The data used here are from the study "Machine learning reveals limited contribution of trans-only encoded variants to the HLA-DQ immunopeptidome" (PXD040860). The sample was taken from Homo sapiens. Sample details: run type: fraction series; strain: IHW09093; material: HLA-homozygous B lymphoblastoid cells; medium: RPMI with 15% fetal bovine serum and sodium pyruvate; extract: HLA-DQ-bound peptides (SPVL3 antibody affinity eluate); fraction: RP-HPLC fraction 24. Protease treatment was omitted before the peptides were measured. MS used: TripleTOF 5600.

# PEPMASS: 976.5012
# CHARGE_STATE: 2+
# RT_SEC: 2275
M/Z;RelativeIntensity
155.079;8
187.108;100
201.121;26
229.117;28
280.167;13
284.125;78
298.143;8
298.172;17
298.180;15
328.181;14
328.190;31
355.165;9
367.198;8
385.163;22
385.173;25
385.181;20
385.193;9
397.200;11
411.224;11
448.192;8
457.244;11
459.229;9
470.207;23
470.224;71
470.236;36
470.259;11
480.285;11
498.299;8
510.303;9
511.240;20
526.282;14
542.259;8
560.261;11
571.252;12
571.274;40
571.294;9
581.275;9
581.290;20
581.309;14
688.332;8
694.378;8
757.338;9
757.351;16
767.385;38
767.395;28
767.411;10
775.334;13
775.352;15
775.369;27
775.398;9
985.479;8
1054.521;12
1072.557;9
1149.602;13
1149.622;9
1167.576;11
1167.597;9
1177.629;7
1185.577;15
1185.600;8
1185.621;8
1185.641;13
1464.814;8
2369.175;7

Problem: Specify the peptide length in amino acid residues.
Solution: A total of 19 residues.

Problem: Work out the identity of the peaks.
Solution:
m/z 187.108: y2+
m/z 470.224: y5+
m/z 571.274: y6+
m/z 767.395: y8+
m/z 229.117: b2+
m/z 328.190: b3+
m/z 459.229: b4+
m/z 688.332: b6+
m/z 775.369: b7+
m/z 1185.621: b11+
m/z 298.143: y3-H2O+
m/z 355.165: y4-H2O+
m/z 542.259: b5-H2O+
m/z 757.351: b7-H2O+
m/z 1054.521: b10-H2O+
m/z 1167.597: b11-H2O+
m/z 201.121: a2+
m/z 284.125: internal-PGE
m/z 385.173: internal-TPGE
m/z 581.290: internal-PVTPGE

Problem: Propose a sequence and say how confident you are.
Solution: DIVMTQSPLSLPVTPGEPA - 99%

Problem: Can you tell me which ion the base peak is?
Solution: The peak at m/z 187.108 is the ion y2+, which here means the last 2 residues (PA), charge 1+.

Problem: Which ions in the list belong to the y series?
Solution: y2, y5, y6 and y8.

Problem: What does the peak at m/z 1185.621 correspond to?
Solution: The peak at m/z 1185.621 is b11+: the first 11 residues (DIVMTQSPLSL), charge 1+.